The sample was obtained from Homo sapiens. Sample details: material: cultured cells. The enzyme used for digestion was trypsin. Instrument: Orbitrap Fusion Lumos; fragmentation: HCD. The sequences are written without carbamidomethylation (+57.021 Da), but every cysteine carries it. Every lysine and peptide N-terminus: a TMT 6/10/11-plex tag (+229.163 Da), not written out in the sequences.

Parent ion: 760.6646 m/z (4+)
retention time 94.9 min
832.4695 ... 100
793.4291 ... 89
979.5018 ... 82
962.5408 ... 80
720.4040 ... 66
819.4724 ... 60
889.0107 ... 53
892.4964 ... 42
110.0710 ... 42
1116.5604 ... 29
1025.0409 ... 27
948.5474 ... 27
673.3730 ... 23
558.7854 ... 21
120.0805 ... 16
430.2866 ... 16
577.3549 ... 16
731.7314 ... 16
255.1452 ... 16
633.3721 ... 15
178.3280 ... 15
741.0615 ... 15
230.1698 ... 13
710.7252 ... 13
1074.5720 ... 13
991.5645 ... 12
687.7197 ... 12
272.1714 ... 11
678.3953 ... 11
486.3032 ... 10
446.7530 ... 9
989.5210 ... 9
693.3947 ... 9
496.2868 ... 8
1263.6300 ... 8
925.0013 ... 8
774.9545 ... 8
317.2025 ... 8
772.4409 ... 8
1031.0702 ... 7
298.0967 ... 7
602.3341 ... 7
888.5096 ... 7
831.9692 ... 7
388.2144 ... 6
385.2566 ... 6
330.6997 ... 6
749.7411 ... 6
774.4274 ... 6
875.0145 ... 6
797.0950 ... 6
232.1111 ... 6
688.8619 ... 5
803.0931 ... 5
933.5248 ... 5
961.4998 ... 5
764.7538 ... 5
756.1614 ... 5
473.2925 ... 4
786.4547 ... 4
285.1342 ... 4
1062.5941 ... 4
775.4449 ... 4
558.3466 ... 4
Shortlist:
1. SLFTDVVAEKDLFHCVSFTLPR	secure
Molecular formula: C134[13C]8H221N31[15N]2O38S; Intensity explained: 85%; Backbone bonds with an ion: 20 of 21; Protein's organism: Bos taurus; Measured neutral mass: 3038.629 Da
Annotated peaks: 110.0710 = immonium H; 120.0805 = immonium F; 230.1698 = tag ion; 255.1452 = y2-17; 272.1714 = y2; 285.1342 = int. FH; 298.0967 = int. HC; 317.2025 = b1; 385.2566 = y3; 430.2866 = b2; 473.2925 = int. KD; 486.3032 = y4; 558.3466 = int. AEK; 558.7854 = y9^2; 577.3549 = b3; 602.3341 = int. EKD; 633.3721 = y5; 673.3730 = int. AEKD; 678.3953 = b4; 687.7197 = b14^3; 688.8619 = y11^2; 720.4040 = y6; 741.0615 = b15^3; 749.7411 = y17^3; 756.1614 = precursor-18^4; 774.9545 = b10^2; 793.4291 = b5; 803.0931 = b17^3; 819.4724 = y7; 832.4695 = b11^2; 889.0107 = b12^2; 892.4964 = b6; 925.0013 = y13^2; 961.4998 = y8-18; 962.5408 = b13^2; 979.5018 = y8; 989.5210 = y14^2; 991.5645 = b7; 1025.0409 = y15^2; 1031.0702 = b14^2; 1062.5941 = b8; 1074.5720 = y16^2; 1116.5604 = y9; 1263.6300 = y10